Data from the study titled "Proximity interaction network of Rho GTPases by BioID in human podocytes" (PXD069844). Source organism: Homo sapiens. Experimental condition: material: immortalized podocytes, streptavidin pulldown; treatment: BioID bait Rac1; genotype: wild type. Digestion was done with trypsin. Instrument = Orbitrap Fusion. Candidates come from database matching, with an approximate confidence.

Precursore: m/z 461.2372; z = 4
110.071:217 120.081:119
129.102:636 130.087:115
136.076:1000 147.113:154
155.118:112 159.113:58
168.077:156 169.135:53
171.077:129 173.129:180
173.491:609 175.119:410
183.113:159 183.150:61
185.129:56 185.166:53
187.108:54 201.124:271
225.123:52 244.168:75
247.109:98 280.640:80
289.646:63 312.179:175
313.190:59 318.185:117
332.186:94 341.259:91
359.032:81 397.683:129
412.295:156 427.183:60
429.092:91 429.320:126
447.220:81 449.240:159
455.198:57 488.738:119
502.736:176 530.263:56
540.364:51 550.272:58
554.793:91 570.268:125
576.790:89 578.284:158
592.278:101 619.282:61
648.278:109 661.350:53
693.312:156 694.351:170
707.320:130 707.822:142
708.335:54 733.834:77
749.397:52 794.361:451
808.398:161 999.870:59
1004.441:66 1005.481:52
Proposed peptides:
#1 KVLAQYYT[Dehydrated]VTDEHHR: high, 90%
Mass error: -1.3 ppm
Matched intensity: 53%
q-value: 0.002
Protein: Cell growth-regulating nucleolar protein (LYAR, Q9NX58)
Position in protein: 335-349
Species: Homo sapiens
Identified fragments:
ion	m/z
imm. H	110.071
imm. Y	136.076
internal-T[Dehydrated]V-CO	155.118
internal-VT-CO	173.129
y1+	175.119
internal-T[Dehydrated]V	183.113
internal-LA	185.129
internal-VT	201.124
y3++	225.123
internal-YT[Dehydrated]	247.109
y4-H2O++	280.640
y4++	289.646
y2+	312.179
internal-LAQ	313.190
b3+	341.259
y6++	397.683
b4+	412.295
y7++	447.220
y3+	449.240
internal-QYY	455.198
y8++	488.738
y9++	570.268
y4+	578.284
y5+	693.312
y11-NH3++	707.320
y11-NH3++ isotope	707.822
y6+	794.361